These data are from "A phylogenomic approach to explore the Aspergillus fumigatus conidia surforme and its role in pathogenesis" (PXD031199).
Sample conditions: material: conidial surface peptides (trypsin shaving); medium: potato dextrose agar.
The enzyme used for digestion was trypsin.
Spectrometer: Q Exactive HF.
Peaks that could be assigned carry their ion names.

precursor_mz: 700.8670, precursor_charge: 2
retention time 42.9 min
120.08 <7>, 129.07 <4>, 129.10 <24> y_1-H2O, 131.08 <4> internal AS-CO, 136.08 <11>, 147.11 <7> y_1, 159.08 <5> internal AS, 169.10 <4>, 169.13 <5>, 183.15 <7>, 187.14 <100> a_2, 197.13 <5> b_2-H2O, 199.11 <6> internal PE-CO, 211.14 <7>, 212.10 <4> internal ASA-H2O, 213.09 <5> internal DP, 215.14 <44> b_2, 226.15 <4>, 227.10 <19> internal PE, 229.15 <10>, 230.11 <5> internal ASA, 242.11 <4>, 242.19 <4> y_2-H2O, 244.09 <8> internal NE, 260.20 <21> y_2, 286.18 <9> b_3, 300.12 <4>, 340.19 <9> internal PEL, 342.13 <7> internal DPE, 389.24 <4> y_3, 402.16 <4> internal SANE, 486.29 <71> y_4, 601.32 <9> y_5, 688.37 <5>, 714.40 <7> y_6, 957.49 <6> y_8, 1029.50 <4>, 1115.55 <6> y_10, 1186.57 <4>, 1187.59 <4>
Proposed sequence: TIASANEIDPELK
Estimated confidence: 50%
Runners-up: TLASANEIDPELK [50%]
Observed mass: 1399.719 Da